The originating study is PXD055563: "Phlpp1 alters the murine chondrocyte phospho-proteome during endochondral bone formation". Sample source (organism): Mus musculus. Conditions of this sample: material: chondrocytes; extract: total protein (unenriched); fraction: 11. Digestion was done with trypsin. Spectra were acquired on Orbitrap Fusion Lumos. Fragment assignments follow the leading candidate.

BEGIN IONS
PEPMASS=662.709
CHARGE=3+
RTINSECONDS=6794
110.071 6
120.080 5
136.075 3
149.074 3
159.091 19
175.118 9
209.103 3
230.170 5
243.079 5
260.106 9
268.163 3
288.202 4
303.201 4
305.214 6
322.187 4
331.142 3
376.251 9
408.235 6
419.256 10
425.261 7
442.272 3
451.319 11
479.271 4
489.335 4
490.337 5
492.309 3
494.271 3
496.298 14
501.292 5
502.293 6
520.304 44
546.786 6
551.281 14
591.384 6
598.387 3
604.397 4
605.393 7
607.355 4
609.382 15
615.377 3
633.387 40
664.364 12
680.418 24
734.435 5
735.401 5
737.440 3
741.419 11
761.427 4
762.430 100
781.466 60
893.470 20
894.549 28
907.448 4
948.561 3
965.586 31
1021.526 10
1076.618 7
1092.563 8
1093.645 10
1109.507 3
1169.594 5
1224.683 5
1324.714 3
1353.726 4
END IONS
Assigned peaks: [(175.12, "y1 +R"), (288.20, "y2 +L"), (425.26, "y3 +H"), (496.30, "y4 +A"), (609.38, "y5 +L"), (680.42, "y6 +A"), (781.47, "y7 +T"), (894.55, "y8 +I"), (965.59, "y9 +A"), (1093.65, "y10 +Q"), (1224.68, "y11 +M"), (1353.73, "y12 +E"), (419.26, "b1 +[TMTpro]-N"), (520.30, "b2 +T"), (633.39, "b3 +I"), (762.43, "b4 +E"), (893.47, "b5 +M"), (1021.53, "b6 +Q"), (1092.56, "b7 +A"), (408.24, "y3-17"), (479.27, "y4-17"), (948.56, "y9-17"), (1076.62, "y10-17"), (502.29, "b2-18"), (615.38, "b3-18"), (492.31, "a2"), (605.39, "a3"), (734.44, "a4"), (209.10, "internal-AH"), (260.11, "internal-MQ"), (322.19, "internal-LAH"), (331.14, "internal-MQA"), (110.07, "imm. H"), (305.21, "cleaved tag")]
What it could be:
- [TMTpro]-NTIEMQAITALAHLR: 0.99
Modifications: a TMTpro tag on the N-terminus
Monoisotopic mass: 1985.1053 Da
Explained intensity: 75%
Backbone bonds with an ion: 14 of 14
From protein: GTP-binding protein 4 (Gtpbp4, Q99ME9)
Protein positions: 234-248
Species: Mus musculus
Observed mass: 1985.105 Da
Order taken from the database: none